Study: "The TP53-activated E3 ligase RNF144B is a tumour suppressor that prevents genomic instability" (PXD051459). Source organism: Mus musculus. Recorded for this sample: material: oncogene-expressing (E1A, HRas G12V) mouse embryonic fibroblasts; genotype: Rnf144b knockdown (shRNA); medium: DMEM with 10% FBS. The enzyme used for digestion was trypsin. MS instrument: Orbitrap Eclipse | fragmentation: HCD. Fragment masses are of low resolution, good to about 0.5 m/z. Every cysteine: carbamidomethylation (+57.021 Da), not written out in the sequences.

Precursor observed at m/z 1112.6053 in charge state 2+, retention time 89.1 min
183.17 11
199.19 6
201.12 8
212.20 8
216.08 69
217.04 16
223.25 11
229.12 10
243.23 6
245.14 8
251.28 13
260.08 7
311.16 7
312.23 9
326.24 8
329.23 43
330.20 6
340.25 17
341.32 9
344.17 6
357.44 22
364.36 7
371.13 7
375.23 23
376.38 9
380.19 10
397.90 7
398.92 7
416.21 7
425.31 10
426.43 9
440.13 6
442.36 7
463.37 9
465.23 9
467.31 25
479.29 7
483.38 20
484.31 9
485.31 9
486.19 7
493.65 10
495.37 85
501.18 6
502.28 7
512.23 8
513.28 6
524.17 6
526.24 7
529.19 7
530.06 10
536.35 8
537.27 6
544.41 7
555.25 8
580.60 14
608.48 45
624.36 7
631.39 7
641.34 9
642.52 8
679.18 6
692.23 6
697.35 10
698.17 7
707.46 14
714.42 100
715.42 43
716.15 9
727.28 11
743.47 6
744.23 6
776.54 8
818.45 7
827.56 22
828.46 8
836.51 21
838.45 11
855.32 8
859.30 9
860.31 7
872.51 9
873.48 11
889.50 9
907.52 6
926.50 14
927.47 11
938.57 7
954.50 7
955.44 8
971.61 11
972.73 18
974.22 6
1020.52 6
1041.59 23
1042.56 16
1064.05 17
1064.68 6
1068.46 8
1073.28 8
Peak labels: y3 +PMK at 375.23, y6 +PNQ at 714.42, y7 +L at 827.56, y8 +V at 926.50, y9 +D at 1041.59, b2 +TN at 216.08, b3 +I at 329.23, b4 +L at 442.36, b8 at 872.51, b9 +V at 971.61, y6-NH3 at 697.35, b2-NH3 at 199.19, b3-H2O at 311.16, b3-NH3 at 312.23, b4-NH3 at 425.31, b5-NH3 at 512.23, b9-NH3 at 954.50, y6 isotope at 715.42, y7 isotope at 828.46, y9 isotope at 1042.56
Top hit: TNILSSQQVIVDVLPNQPMK [confident]
Molecular formula: C97H166N26O31S
Theoretical neutral mass: 2223.1933 Da
Precursor mass error: +1.2 ppm
Source protein: Structural maintenance of chromosomes flexible hinge domain-containing protein 1 (Smchd1, Q6P5D8)
Protein positions: 1472-1491
Order not fixed by the main ion series: T1-N2, S5-Q8, I10-V11, P15-Q17, P18-K20